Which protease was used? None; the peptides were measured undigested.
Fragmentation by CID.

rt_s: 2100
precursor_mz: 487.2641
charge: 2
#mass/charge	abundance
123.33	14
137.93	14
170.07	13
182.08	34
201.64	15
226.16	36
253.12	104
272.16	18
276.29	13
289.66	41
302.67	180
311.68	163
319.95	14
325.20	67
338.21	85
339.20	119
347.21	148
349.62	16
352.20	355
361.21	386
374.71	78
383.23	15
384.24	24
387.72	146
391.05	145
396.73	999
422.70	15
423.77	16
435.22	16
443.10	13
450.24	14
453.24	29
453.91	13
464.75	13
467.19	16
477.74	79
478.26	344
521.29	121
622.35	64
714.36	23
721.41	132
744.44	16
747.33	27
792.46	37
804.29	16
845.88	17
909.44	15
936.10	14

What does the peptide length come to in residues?
9 residues in total.

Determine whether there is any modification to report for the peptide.
None.

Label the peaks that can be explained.
182.08 is y1, 253.12 is y2, 453.24 is y4, 384.24 is b4, 521.29 is b5, 311.68 is b6++, 721.41 is b7, 361.21 is b7++, 396.73 is b8++, 435.22 is y4-H2O, 450.24 is y8-NH3++, 302.67 is b6-H2O++, 352.20 is b7-H2O++, 387.72 is b8-H2O++, 478.26 is parent-H2O++, 272.16 is int. TVA

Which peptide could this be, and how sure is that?
GRVAHTVAY
Confidence: near certain, 99%

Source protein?
Prostaglandin E synthase (PTGES, O14684), residues 109 to 117.

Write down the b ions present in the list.
b4, b5, b6, b7 and b8.

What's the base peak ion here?
That peak, m/z 396.73, is b8++: the first 8 residues (GRVAHTVA), charge 2+.

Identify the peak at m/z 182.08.
m/z 182.08 is assigned as y1, that is, the last residue (Y), charge 1+.